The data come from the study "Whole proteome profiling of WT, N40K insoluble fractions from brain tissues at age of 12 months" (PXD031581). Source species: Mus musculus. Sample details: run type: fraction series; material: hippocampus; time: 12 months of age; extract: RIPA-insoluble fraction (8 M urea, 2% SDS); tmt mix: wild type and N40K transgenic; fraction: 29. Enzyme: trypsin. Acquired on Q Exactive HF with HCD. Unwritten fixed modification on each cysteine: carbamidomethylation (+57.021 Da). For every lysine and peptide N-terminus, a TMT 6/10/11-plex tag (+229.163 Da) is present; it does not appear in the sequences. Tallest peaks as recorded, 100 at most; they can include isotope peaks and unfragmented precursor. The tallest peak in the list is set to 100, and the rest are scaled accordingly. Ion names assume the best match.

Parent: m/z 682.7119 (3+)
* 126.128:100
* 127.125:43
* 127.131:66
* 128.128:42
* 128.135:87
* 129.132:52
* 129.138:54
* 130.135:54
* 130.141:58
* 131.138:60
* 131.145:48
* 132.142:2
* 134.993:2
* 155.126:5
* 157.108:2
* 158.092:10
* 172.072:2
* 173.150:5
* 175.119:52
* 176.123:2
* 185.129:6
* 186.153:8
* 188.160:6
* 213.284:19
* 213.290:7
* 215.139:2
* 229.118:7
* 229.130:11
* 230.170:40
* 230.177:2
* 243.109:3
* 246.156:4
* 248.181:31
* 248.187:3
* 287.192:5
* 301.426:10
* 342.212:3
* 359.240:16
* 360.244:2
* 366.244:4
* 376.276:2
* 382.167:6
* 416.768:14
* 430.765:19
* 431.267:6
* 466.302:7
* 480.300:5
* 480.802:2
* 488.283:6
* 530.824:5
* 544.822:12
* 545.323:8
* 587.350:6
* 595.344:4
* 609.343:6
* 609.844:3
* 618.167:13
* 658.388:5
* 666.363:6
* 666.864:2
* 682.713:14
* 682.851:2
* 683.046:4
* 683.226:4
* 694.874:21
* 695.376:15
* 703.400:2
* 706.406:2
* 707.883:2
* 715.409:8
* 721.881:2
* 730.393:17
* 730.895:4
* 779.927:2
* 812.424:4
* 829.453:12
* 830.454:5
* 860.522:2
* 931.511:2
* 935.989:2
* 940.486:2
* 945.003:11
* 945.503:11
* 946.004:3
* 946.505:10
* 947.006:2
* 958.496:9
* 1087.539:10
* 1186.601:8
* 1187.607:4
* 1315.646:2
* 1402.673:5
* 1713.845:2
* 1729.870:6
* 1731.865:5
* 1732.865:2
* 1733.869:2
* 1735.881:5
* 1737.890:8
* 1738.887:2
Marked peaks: tag reporter 126.128; tag reporter 127.125; tag reporter 127.131; tag reporter 128.128; tag reporter 128.135; tag reporter 129.132; tag reporter 129.138; tag reporter 130.135; tag reporter 130.141; tag reporter 131.138; tag reporter 131.145; tag reporter M+1 132.142; y1-18 157.108; y1-17 158.092; internal-NG 172.072; y1 175.119; y1 M+1 176.123; internal-IA 185.129; internal-EV 229.118; y2-17 229.130; whole tag 230.170; internal-NGA 243.109; y2 246.156; b1 287.192; y3-17 342.212; y3 359.240; y3 M+1 360.244; b3(2+) 366.244; b4(2+) 430.765; b4(2+) M+1 431.267; b5(2+) 480.300; b5(2+) M+1 480.802; y4 488.283; b6(2+) 544.822; b6(2+) M+1 545.323; y5 587.350; b7(2+) 609.343; b7(2+) M+1 609.844; y6 658.388; b8(2+) 666.363; b8(2+) M+1 666.864; precursor(3+) 682.713; precursor(3+) M+1 683.046; b9(2+) 694.874; b9(2+) M+1 695.376; y7 715.409; b10-17(2+) 721.881; b10(2+) 730.393; b10(2+) M+1 730.895; b11(2+) 779.927; y8-17 812.424; y8 829.453; y8 M+1 830.454; b4 860.522; y9-18 940.486; y9 958.496; y10 1087.539; y11 1186.601; y11 M+1 1187.607; y12 1315.646; y13 1402.673
Possible peptides:
- GKSEVEENGAVEIAR: 99%
Modified residues: only the fixed ones
Molecular formula: C81[13C]8H150N22[15N]2O30
Calculated mass: 2045.1159 Da
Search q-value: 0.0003
Neutral mass: 2045.114 Da